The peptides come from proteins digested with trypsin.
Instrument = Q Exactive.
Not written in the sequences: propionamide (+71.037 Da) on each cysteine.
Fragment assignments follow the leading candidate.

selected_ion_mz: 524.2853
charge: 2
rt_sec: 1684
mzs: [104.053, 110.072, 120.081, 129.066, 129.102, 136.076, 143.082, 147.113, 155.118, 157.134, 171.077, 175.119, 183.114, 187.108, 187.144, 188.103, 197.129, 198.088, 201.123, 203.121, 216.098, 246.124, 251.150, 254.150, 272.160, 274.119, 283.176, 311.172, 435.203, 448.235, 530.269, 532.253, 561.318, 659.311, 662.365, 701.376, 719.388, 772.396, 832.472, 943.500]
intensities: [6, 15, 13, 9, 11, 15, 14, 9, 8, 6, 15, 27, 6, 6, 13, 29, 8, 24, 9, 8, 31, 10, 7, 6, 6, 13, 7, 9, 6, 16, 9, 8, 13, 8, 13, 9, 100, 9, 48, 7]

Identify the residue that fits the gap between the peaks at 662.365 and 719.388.
The residue mass of glycine (G) is 57.021, which matches the gap of 57.023.

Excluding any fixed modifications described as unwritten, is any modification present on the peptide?
No.

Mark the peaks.
y(1) +R at 175.119; y(4) +AMA at 448.235; y(5) +L at 561.318; y(6) +T at 662.365; y(7) +G at 719.388; y(8) +I at 832.472; b(2) +NT at 216.098; y(7)-H2O at 701.376; b(2)-H2O at 198.088; b(3)-H2O at 311.172; a(2) at 188.103; internal-TIG-H2O at 254.150; internal-TIG at 272.160; imm(M) at 104.053

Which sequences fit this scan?
NTIGTLAMAR, probability 99%

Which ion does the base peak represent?
The m/z 719.388 peak is y(7), meaning the last 7 residues (GTLAMAR), charge 1+.

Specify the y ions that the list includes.
y1, y4, y5, y6, y7 and y8.